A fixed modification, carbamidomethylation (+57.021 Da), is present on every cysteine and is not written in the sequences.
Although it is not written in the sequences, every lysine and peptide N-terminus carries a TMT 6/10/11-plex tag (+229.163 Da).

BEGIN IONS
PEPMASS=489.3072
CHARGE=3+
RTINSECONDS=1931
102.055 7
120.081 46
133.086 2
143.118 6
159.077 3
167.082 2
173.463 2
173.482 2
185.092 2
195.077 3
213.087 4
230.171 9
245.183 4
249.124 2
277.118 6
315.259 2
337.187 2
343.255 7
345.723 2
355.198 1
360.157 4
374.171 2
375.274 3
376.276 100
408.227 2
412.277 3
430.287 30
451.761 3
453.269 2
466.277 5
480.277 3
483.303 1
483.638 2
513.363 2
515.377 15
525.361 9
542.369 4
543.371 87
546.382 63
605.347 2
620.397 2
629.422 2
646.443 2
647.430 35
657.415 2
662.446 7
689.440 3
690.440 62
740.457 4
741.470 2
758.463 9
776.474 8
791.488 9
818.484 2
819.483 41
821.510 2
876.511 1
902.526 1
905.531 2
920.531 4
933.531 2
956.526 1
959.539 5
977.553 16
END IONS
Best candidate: LSIFETGIK (confidence 99%)
Modifications: only the fixed ones
Error: +2.7 ppm
Explained intensity: 88%
Observed mass: 1464.900 Da
Peak identities: E immonium 102.055, F immonium 120.081, TG internal 159.077, cleaved tag 230.171, y2^2 245.183, FE-CO internal 249.124, FE internal 277.118, a1 315.259, b1 343.255, y1 376.276, b2-H2O 412.277, b2 430.287, y6-H2O^2 453.269, prec-H2O^3 483.303, prec-H2O^3+i 483.638, a3 515.377, b3-H2O 525.361, b3 543.371, y3 546.382, y4-H2O 629.422, y4 647.430, a4 662.446, b4 690.440, y5-H2O 758.463, y5 776.474, a5 791.488, b5 819.483, b6-H2O 902.526, y6-H2O 905.531, b6 920.531, b7-H2O 959.539, b7 977.553

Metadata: The origin of the sample is Chlamydomonas reinhardtii. Recorded for this sample: material: extracellular vesicles from culture medium. The proteins had been digested by trypsin. Spectra from Orbitrap Fusion, fragmentation method HCD.